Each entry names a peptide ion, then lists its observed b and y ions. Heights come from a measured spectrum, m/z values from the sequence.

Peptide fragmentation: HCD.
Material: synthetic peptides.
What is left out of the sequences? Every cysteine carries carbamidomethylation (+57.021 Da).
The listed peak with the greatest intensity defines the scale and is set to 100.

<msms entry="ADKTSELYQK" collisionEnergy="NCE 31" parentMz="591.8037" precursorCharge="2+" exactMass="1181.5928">
<peak_list>
<Peak mz="147.113" rel_int="44" assignment="y1"/>
<Peak mz="187.071" rel_int="22" assignment="b2"/>
<Peak mz="275.171" rel_int="25" assignment="y2"/>
<Peak mz="315.166" rel_int="15" assignment="b3"/>
<Peak mz="416.214" rel_int="19" assignment="b4"/>
<Peak mz="438.235" rel_int="23" assignment="y3"/>
<Peak mz="498.772" rel_int="66" assignment="y8^2+"/>
<Peak mz="503.246" rel_int="6" assignment="b5"/>
<Peak mz="551.319" rel_int="21" assignment="y4"/>
<Peak mz="556.285" rel_int="24" assignment="y9^2+"/>
<Peak mz="632.289" rel_int="9" assignment="b6"/>
<Peak mz="680.361" rel_int="8" assignment="y5"/>
<Peak mz="745.373" rel_int="18" assignment="b7"/>
<Peak mz="767.393" rel_int="60" assignment="y6"/>
<Peak mz="868.441" rel_int="100" assignment="y7"/>
<Peak mz="908.436" rel_int="14" assignment="b8"/>
<Peak mz="1036.495" rel_int="7" assignment="b9"/>
</peak_list>
</msms>

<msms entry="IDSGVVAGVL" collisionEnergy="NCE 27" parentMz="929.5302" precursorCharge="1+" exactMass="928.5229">
<peak_list>
<Peak mz="229.118" rel_int="1" assignment="b2"/>
<Peak mz="231.170" rel_int="2" assignment="y2"/>
<Peak mz="288.192" rel_int="4" assignment="y3"/>
<Peak mz="316.150" rel_int="3" assignment="b3"/>
<Peak mz="359.229" rel_int="4" assignment="y4"/>
<Peak mz="373.172" rel_int="7" assignment="b4"/>
<Peak mz="458.297" rel_int="25" assignment="y5"/>
<Peak mz="472.240" rel_int="55" assignment="b5"/>
<Peak mz="557.366" rel_int="2" assignment="y6"/>
<Peak mz="571.309" rel_int="59" assignment="b6"/>
<Peak mz="642.346" rel_int="48" assignment="b7"/>
<Peak mz="699.367" rel_int="100" assignment="b8"/>
<Peak mz="701.419" rel_int="3" assignment="y8"/>
<Peak mz="798.436" rel_int="86" assignment="b9"/>
<Peak mz="816.446" rel_int="1" assignment="y9"/>
</peak_list>
</msms>

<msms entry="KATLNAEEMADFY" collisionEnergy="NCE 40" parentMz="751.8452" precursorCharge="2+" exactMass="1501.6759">
<peak_list>
<Peak mz="182.081" rel_int="100" assignment="y1"/>
<Peak mz="200.139" rel_int="14" assignment="b2"/>
<Peak mz="301.187" rel_int="14" assignment="b3"/>
<Peak mz="329.150" rel_int="49" assignment="y2"/>
<Peak mz="414.271" rel_int="21" assignment="b4"/>
<Peak mz="444.177" rel_int="19" assignment="y3"/>
<Peak mz="528.314" rel_int="19" assignment="b5"/>
<Peak mz="599.351" rel_int="28" assignment="b6"/>
<Peak mz="728.394" rel_int="40" assignment="b7"/>
<Peak mz="857.436" rel_int="82" assignment="b8"/>
<Peak mz="988.477" rel_int="24" assignment="b9"/>
<Peak mz="1059.514" rel_int="9" assignment="b10"/>
<Peak mz="1174.541" rel_int="26" assignment="b11"/>
</peak_list>
</msms>

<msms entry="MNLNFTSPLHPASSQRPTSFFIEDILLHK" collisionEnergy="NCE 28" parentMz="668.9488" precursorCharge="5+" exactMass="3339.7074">
<peak_list>
<Peak mz="147.113" rel_int="19" assignment="y1"/>
<Peak mz="246.091" rel_int="100" assignment="b2"/>
<Peak mz="284.172" rel_int="28" assignment="y2"/>
<Peak mz="359.175" rel_int="21" assignment="b3"/>
<Peak mz="397.256" rel_int="18" assignment="y3"/>
<Peak mz="434.250" rel_int="5" assignment="y7^2+"/>
<Peak mz="473.218" rel_int="7" assignment="b4"/>
<Peak mz="490.792" rel_int="4" assignment="y8^2+"/>
<Peak mz="510.340" rel_int="19" assignment="y4"/>
<Peak mz="564.327" rel_int="4" assignment="y9^2+"/>
<Peak mz="620.286" rel_int="9" assignment="b5"/>
<Peak mz="623.424" rel_int="18" assignment="y5"/>
<Peak mz="637.861" rel_int="6" assignment="y10^2+"/>
<Peak mz="729.392" rel_int="33" assignment="y19^3+"/>
<Peak mz="738.451" rel_int="34" assignment="y6"/>
<Peak mz="775.078" rel_int="12" assignment="y20^3+"/>
<Peak mz="780.427" rel_int="4" assignment="y13^2+"/>
<Peak mz="845.124" rel_int="27" assignment="y22^3+"/>
<Peak mz="867.493" rel_int="45" assignment="y7"/>
<Peak mz="874.134" rel_int="23" assignment="y23^3+"/>
<Peak mz="907.817" rel_int="24" assignment="y24^3+"/>
<Peak mz="922.507" rel_int="5" assignment="y15^2+"/>
<Peak mz="956.840" rel_int="11" assignment="y25^3+"/>
<Peak mz="980.578" rel_int="11" assignment="y8"/>
<Peak mz="994.854" rel_int="11" assignment="y26^3+"/>
<Peak mz="1009.539" rel_int="6" assignment="y17^2+"/>
<Peak mz="1093.584" rel_int="36" assignment="y19^2+"/>
<Peak mz="1181.076" rel_int="6" assignment="b21^2+"/>
<Peak mz="1237.618" rel_int="6" assignment="b22^2+"/>
</peak_list>
</msms>

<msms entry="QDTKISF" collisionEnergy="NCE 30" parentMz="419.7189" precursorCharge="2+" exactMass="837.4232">
<peak_list>
<Peak mz="166.086" rel_int="100" assignment="y1"/>
<Peak mz="244.093" rel_int="5" assignment="b2"/>
<Peak mz="253.118" rel_int="74" assignment="y2"/>
<Peak mz="298.176" rel_int="2" assignment="y5^2+"/>
<Peak mz="337.179" rel_int="13" assignment="b6^2+"/>
<Peak mz="345.140" rel_int="2" assignment="b3"/>
<Peak mz="366.202" rel_int="3" assignment="y3"/>
<Peak mz="473.235" rel_int="2" assignment="b4"/>
<Peak mz="494.297" rel_int="9" assignment="y4"/>
<Peak mz="586.320" rel_int="2" assignment="b5"/>
<Peak mz="595.345" rel_int="13" assignment="y5"/>
<Peak mz="673.352" rel_int="4" assignment="b6"/>
<Peak mz="710.372" rel_int="5" assignment="y6"/>
</peak_list>
</msms>

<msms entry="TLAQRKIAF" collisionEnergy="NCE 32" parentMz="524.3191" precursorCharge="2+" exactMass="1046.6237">
<peak_list>
<Peak mz="166.086" rel_int="28" assignment="y1"/>
<Peak mz="215.139" rel_int="39" assignment="b2"/>
<Peak mz="237.123" rel_int="20" assignment="y2"/>
<Peak mz="286.176" rel_int="4" assignment="b3"/>
<Peak mz="349.719" rel_int="5" assignment="b6^2+"/>
<Peak mz="350.207" rel_int="2" assignment="y3"/>
<Peak mz="381.735" rel_int="2" assignment="y6^2+"/>
<Peak mz="406.261" rel_int="33" assignment="b7^2+"/>
<Peak mz="417.253" rel_int="32" assignment="y7^2+"/>
<Peak mz="441.780" rel_int="28" assignment="b8^2+"/>
<Peak mz="473.795" rel_int="17" assignment="y8^2+"/>
<Peak mz="478.302" rel_int="2" assignment="y4"/>
<Peak mz="570.336" rel_int="4" assignment="b5"/>
<Peak mz="634.404" rel_int="8" assignment="y5"/>
<Peak mz="698.431" rel_int="25" assignment="b6"/>
<Peak mz="762.462" rel_int="17" assignment="y6"/>
<Peak mz="811.515" rel_int="19" assignment="b7"/>
<Peak mz="833.499" rel_int="100" assignment="y7"/>
<Peak mz="882.552" rel_int="4" assignment="b8"/>
<Peak mz="946.583" rel_int="3" assignment="y8"/>
</peak_list>
</msms>

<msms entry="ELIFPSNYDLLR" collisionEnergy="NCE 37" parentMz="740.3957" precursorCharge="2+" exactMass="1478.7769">
<peak_list>
<Peak mz="175.119" rel_int="13" assignment="y1"/>
<Peak mz="243.134" rel_int="64" assignment="b2"/>
<Peak mz="288.203" rel_int="3" assignment="y2"/>
<Peak mz="356.218" rel_int="10" assignment="b3"/>
<Peak mz="401.287" rel_int="21" assignment="y3"/>
<Peak mz="489.256" rel_int="13" assignment="y8^2+"/>
<Peak mz="503.286" rel_int="1" assignment="b4"/>
<Peak mz="516.314" rel_int="4" assignment="y4"/>
<Peak mz="562.790" rel_int="2" assignment="y9^2+"/>
<Peak mz="679.377" rel_int="5" assignment="y5"/>
<Peak mz="793.420" rel_int="9" assignment="y6"/>
<Peak mz="880.452" rel_int="22" assignment="y7"/>
<Peak mz="977.505" rel_int="100" assignment="y8"/>
<Peak mz="1124.573" rel_int="33" assignment="y9"/>
<Peak mz="1237.658" rel_int="9" assignment="y10"/>
</peak_list>
</msms>

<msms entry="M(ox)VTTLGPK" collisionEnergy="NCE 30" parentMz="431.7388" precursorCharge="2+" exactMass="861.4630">
<peak_list>
<Peak mz="147.113" rel_int="7" assignment="y1"/>
<Peak mz="244.166" rel_int="16" assignment="y2"/>
<Peak mz="247.111" rel_int="10" assignment="b2"/>
<Peak mz="301.187" rel_int="36" assignment="y3"/>
<Peak mz="308.687" rel_int="1" assignment="y6^2+"/>
<Peak mz="348.159" rel_int="2" assignment="b3"/>
<Peak mz="414.271" rel_int="12" assignment="y4"/>
<Peak mz="515.319" rel_int="18" assignment="y5"/>
<Peak mz="616.366" rel_int="100" assignment="y6"/>
<Peak mz="715.435" rel_int="19" assignment="y7"/>
</peak_list>
</msms>

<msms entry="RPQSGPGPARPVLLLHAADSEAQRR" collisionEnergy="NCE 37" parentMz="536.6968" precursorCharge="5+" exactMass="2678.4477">
<peak_list>
<Peak mz="175.119" rel_int="17" assignment="y1"/>
<Peak mz="254.161" rel_int="4" assignment="b2"/>
<Peak mz="265.662" rel_int="16" assignment="y4^2+"/>
<Peak mz="312.167" rel_int="1" assignment="b6^2+"/>
<Peak mz="330.183" rel_int="1" assignment="y5^2+"/>
<Peak mz="331.220" rel_int="1" assignment="y2"/>
<Peak mz="335.518" rel_int="1" assignment="b10^3+"/>
<Peak mz="340.677" rel_int="1" assignment="b7^2+"/>
<Peak mz="373.699" rel_int="48" assignment="y6^2+"/>
<Peak mz="380.855" rel_int="45" assignment="y10^3+"/>
<Peak mz="382.220" rel_int="2" assignment="b3"/>
<Peak mz="418.550" rel_int="2" assignment="y11^3+"/>
<Peak mz="431.212" rel_int="6" assignment="y7^2+"/>
<Peak mz="459.279" rel_int="1" assignment="y3"/>
<Peak mz="466.731" rel_int="29" assignment="y8^2+"/>
<Peak mz="469.252" rel_int="2" assignment="b4"/>
<Peak mz="493.939" rel_int="1" assignment="y13^3+"/>
<Peak mz="502.249" rel_int="100" assignment="y9^2+"/>
<Peak mz="526.273" rel_int="12" assignment="b5"/>
<Peak mz="530.316" rel_int="3" assignment="y4"/>
<Peak mz="551.299" rel_int="1" assignment="b11^2+"/>
<Peak mz="559.313" rel_int="1" assignment="y15^3+"/>
<Peak mz="559.662" rel_int="4" assignment="b16^3+"/>
<Peak mz="570.779" rel_int="55" assignment="y10^2+"/>
<Peak mz="583.341" rel_int="2" assignment="b17^3+"/>
<Peak mz="600.833" rel_int="21" assignment="b12^2+"/>
<Peak mz="607.020" rel_int="2" assignment="b18^3+"/>
<Peak mz="627.321" rel_int="14" assignment="y11^2+"/>
<Peak mz="645.362" rel_int="5" assignment="b19^3+"/>
<Peak mz="657.375" rel_int="50" assignment="b13^2+"/>
<Peak mz="659.358" rel_int="1" assignment="y5"/>
<Peak mz="667.376" rel_int="4" assignment="y18^3+"/>
<Peak mz="674.373" rel_int="1" assignment="b20^3+"/>
<Peak mz="680.347" rel_int="6" assignment="b7"/>
<Peak mz="683.863" rel_int="4" assignment="y12^2+"/>
<Peak mz="686.384" rel_int="4" assignment="y19^3+"/>
<Peak mz="713.917" rel_int="56" assignment="b14^2+"/>
<Peak mz="718.735" rel_int="1" assignment="y20^3+"/>
<Peak mz="737.742" rel_int="1" assignment="y21^3+"/>
<Peak mz="740.405" rel_int="2" assignment="y13^2+"/>
<Peak mz="746.390" rel_int="5" assignment="y6"/>
<Peak mz="766.752" rel_int="1" assignment="y22^3+"/>
<Peak mz="770.460" rel_int="48" assignment="b15^2+"/>
<Peak mz="838.466" rel_int="3" assignment="y15^2+"/>
<Peak mz="838.989" rel_int="4" assignment="b16^2+"/>
<Peak mz="861.417" rel_int="1" assignment="y7"/>
<Peak mz="932.454" rel_int="2" assignment="y8"/>
<Peak mz="1004.538" rel_int="1" assignment="b10"/>
</peak_list>
</msms>

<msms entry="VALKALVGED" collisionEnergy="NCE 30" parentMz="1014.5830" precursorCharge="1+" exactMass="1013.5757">
<peak_list>
<Peak mz="171.113" rel_int="15" assignment="b2"/>
<Peak mz="284.197" rel_int="35" assignment="b3"/>
<Peak mz="320.109" rel_int="3" assignment="y3"/>
<Peak mz="412.292" rel_int="63" assignment="b4"/>
<Peak mz="419.177" rel_int="4" assignment="y4"/>
<Peak mz="483.329" rel_int="88" assignment="b5"/>
<Peak mz="532.261" rel_int="2" assignment="y5"/>
<Peak mz="596.413" rel_int="100" assignment="b6"/>
<Peak mz="603.298" rel_int="3" assignment="y6"/>
<Peak mz="695.481" rel_int="77" assignment="b7"/>
<Peak mz="731.393" rel_int="17" assignment="y7"/>
<Peak mz="752.503" rel_int="11" assignment="b8"/>
<Peak mz="844.477" rel_int="9" assignment="y8"/>
<Peak mz="881.545" rel_int="16" assignment="b9"/>
<Peak mz="915.515" rel_int="2" assignment="y9"/>
</peak_list>
</msms>

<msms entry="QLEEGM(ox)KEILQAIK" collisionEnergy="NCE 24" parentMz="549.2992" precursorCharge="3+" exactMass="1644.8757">
<peak_list>
<Peak mz="147.113" rel_int="20" assignment="y1"/>
<Peak mz="242.150" rel_int="12" assignment="b2"/>
<Peak mz="260.197" rel_int="3" assignment="y2"/>
<Peak mz="286.692" rel_int="11" assignment="y5^2+"/>
<Peak mz="331.234" rel_int="15" assignment="y3"/>
<Peak mz="371.193" rel_int="3" assignment="b3"/>
<Peak mz="459.293" rel_int="26" assignment="y4"/>
<Peak mz="471.803" rel_int="18" assignment="y8^2+"/>
<Peak mz="545.320" rel_int="11" assignment="y9^2+"/>
<Peak mz="572.377" rel_int="73" assignment="y5"/>
<Peak mz="573.831" rel_int="78" assignment="y10^2+"/>
<Peak mz="638.352" rel_int="72" assignment="y11^2+"/>
<Peak mz="685.461" rel_int="31" assignment="y6"/>
<Peak mz="702.874" rel_int="100" assignment="y12^2+"/>
<Peak mz="750.392" rel_int="4" assignment="b13^2+"/>
<Peak mz="759.416" rel_int="27" assignment="y13^2+"/>
<Peak mz="814.503" rel_int="14" assignment="y7"/>
</peak_list>
</msms>

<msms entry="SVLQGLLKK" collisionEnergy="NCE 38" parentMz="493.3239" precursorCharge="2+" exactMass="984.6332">
<peak_list>
<Peak mz="147.113" rel_int="25" assignment="y1"/>
<Peak mz="187.108" rel_int="100" assignment="b2"/>
<Peak mz="275.208" rel_int="48" assignment="y2"/>
<Peak mz="300.192" rel_int="7" assignment="b3"/>
<Peak mz="388.292" rel_int="29" assignment="y3"/>
<Peak mz="400.274" rel_int="12" assignment="y7^2+"/>
<Peak mz="501.376" rel_int="10" assignment="y4"/>
<Peak mz="558.397" rel_int="82" assignment="y5"/>
<Peak mz="686.456" rel_int="42" assignment="y6"/>
<Peak mz="799.540" rel_int="100" assignment="y7"/>
<Peak mz="898.608" rel_int="2" assignment="y8"/>
</peak_list>
</msms>